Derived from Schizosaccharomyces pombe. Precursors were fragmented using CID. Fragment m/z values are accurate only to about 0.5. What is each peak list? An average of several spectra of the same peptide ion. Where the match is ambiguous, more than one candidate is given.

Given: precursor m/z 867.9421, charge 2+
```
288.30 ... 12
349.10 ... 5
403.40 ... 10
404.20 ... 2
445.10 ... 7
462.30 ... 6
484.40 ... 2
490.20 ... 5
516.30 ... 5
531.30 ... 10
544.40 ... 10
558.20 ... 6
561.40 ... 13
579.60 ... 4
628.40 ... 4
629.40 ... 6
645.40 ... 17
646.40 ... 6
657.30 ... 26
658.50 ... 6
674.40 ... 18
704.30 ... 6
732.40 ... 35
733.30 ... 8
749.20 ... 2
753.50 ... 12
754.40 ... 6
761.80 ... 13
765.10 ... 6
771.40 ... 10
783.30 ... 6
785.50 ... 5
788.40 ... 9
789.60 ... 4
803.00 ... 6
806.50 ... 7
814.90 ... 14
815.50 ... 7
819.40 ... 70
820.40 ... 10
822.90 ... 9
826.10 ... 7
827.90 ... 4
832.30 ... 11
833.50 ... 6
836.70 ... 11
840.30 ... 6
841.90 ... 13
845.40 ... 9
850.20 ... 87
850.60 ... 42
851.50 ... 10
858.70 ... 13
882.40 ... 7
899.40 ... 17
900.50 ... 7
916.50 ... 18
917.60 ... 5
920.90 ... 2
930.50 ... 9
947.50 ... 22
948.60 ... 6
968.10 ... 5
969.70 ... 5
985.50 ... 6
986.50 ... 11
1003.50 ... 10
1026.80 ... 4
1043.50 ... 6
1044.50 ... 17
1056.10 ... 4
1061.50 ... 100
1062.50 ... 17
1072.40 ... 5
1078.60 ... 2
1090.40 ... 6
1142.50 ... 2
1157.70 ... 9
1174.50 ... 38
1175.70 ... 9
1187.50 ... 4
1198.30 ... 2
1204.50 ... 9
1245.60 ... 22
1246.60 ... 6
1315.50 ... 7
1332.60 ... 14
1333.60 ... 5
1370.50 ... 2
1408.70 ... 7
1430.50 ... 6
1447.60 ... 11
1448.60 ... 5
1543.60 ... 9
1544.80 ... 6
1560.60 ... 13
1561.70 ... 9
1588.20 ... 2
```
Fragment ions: 288.30 -> y2+ | 403.40 -> y3+ | 531.30 -> y4+ | 645.40 -> y5+ | 732.40 -> y6+ | 819.40 -> y7+ | 947.50 -> y8+ | 1061.50 -> y9+ | 1174.50 -> y10+ | 1245.60 -> y11+ | 1408.70 -> y12+ | 761.80 -> y13++ | 490.20 -> b4+ | 561.40 -> b5+ | 674.40 -> b6+ | 788.40 -> b7+ | 916.50 -> b8+ | 1003.50 -> b9+ | 1204.50 -> b11+ | 1332.60 -> b12+ | 1447.60 -> b13+ | 628.40 -> y5-NH3+ | 930.50 -> y8-NH3+ | 1043.50 -> y9-H2O+ | 1044.50 -> y9-NH3+ | 544.40 -> b5-NH3+ | 657.30 -> b6-NH3+ | 771.40 -> b7-NH3+ | 899.40 -> b8-NH3+ | 985.50 -> b9-H2O+ | 986.50 -> b9-NH3+ | 1187.50 -> b11-NH3+ | 462.30 -> a4+ | 404.20 -> y3+ isotope | 733.30 -> y6+ isotope | 789.60 -> b7+ isotope | 820.40 -> y7+ isotope | 900.50 -> b8-NH3+ isotope | 917.60 -> b8+ isotope | 948.60 -> y8+ isotope | 1062.50 -> y9+ isotope | 1175.70 -> y10+ isotope | 1246.60 -> y11+ isotope | 1333.60 -> b12+ isotope | 1448.60 -> b13+ isotope
Shortlist:
1) VLNYAINQSSNQDLR [0.99]
Modifications: none | Formula: C73H119N23O26 | Share of listed intensity explained: 59%